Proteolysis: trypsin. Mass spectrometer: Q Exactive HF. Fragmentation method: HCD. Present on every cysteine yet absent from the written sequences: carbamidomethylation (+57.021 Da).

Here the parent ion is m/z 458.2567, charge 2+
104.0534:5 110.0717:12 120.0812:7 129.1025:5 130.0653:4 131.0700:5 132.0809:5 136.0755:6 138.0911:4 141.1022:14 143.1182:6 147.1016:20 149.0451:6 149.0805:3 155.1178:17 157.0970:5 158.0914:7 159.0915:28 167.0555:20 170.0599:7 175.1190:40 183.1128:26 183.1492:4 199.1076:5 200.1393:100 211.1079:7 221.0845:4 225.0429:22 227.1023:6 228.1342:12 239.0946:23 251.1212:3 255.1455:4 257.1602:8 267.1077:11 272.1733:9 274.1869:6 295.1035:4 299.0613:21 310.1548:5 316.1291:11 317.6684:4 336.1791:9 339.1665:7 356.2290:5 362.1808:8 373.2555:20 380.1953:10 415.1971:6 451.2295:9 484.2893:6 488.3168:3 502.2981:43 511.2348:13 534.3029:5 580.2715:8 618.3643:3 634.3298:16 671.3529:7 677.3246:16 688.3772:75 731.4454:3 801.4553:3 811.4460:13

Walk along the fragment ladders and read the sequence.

At charge 2+, a precursor m/z of 458.2567 gives a neutral mass of 914.499 Da.

The y series is read from the C-terminus and starts from water plus a proton (19.018):
y1 175.1190: +156.1012 = R
y2 274.1869: +99.0679 = V
y3 373.2555: +99.0686 = V
y4 502.2981: +129.0426 = E
y5 688.3772: +186.0791 = W
y6 801.4553: +113.0781 = L/I
Last y ion to whole peptide (MH+): 114.05 = N

The matched peptide reads NLWEVVR and has a calculated mass of 914.497 Da. These steps cannot tell L from I.

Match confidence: 0.99
Assigned peaks: a2 = 200.1393 | y5 = 688.3772 | y4 = 502.2981 | y1 = 175.1190 | imm W = 159.0915 | y3 = 373.2555 | b2 = 228.1342 | int. WE = 316.1291 | y5-NH3(2+) = 336.1791 | y2-NH3 = 257.1602 | y5-NH3 = 671.3529 | b2-NH3 = 211.1079 | y1-NH3 = 158.0914 | int. WEV = 415.1971 | y4-H2O = 484.2893 | y2 = 274.1869 | y3-NH3 = 356.2290 | y6 = 801.4553